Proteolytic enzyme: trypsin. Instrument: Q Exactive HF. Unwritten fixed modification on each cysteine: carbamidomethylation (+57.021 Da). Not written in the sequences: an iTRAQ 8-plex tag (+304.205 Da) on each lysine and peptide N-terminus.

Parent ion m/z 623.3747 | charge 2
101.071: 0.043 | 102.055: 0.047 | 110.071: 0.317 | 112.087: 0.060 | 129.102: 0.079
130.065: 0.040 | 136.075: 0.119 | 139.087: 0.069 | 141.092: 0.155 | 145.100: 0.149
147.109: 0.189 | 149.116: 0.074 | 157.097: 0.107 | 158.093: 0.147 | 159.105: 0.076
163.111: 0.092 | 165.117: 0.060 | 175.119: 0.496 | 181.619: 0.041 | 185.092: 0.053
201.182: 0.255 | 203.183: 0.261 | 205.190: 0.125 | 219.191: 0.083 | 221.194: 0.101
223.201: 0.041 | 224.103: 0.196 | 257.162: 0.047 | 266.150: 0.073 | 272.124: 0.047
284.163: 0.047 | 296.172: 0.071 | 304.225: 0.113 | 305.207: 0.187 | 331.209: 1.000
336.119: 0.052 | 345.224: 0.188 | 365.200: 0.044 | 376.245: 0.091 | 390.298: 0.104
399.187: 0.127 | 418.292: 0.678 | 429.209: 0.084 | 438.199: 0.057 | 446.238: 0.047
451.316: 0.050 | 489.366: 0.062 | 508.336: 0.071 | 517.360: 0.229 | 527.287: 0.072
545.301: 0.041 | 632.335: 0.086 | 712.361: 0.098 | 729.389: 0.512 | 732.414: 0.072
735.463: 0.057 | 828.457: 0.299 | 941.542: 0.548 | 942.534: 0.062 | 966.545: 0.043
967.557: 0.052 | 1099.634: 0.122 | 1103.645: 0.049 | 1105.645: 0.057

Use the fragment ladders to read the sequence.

The precursor's neutral mass is 1244.735 Da, given m/z 623.3747 and charge 2+.

y series (read from the C-terminus; start 19.018, water plus a proton):
y1 175.119: +156.101 = R
y 331.209: +156.090 = a gap that could be R, or G + V
y 446.238: +115.029 = tentatively D
y 545.301: +99.063 = V
y 632.335: +87.034 = S
y 729.389: +97.054 = P
y 828.457: +99.068 = V
Step from the final y ion to the whole peptide (MH+): 417.29 = L/I with the terminal +304.21

For the b series, read from the N-terminus and start from a proton (1.007):
b1 418.292: +417.285 = L/I with the terminal +304.21
b2 517.360: +99.068 = V

Putting the steps together: LVPSV[115.029 Da][156.090 Da]R. This is not a full sequence. I and L are not distinguished.

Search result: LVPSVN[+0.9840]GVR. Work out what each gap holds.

115.029 Da is N[+0.9840], whose residues add up to 115.027.
156.090 Da is GV, whose residues add up to 156.090.
Total: 1244.740 Da calculated, 1244.735 Da from the precursor.

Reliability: confident
Labelled peaks:
112.087  imm. R-NH3
129.102  int. GV-CO
157.097  int. GV
158.093  y1-NH3
175.119  y1
185.092  int. PS
257.162  y2-NH3
266.150  int. VPS-H2O
272.124  int. VN[+0.9840]G
284.163  int. VPS
331.209  y3
365.200  y7 2+
390.298  a1
399.187  int. PSVN[+0.9840]
418.292  b1
429.209  y4-NH3
446.238  y4
489.366  a2
517.360  b2
545.301  y5
632.335  y6
712.361  y7-NH3
729.389  y7
828.457  y8